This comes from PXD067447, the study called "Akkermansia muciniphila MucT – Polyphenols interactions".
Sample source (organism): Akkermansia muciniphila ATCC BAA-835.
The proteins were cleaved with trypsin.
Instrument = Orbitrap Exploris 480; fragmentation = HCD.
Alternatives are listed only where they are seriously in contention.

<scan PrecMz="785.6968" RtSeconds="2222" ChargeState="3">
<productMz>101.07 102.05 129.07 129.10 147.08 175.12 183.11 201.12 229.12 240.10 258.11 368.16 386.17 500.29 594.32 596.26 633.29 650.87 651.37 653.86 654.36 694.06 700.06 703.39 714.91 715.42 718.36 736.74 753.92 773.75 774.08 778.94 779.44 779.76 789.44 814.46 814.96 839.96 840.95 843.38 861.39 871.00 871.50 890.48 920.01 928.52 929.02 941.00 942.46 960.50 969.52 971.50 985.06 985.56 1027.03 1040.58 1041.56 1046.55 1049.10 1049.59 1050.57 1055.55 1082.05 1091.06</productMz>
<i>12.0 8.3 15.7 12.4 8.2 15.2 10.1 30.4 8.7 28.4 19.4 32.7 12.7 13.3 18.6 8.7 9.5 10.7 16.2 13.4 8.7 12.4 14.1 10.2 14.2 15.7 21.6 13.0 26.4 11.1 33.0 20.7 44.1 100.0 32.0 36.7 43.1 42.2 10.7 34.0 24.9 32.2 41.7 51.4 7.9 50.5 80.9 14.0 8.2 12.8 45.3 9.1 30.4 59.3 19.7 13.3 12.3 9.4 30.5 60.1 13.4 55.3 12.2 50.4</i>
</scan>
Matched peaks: 175.12 y1 +R, 718.36 y6, 386.17 b7-H2O^2, 102.05 E immonium
Rank 1: MGDEKDLLGAYFCGHPLDSMR (60%)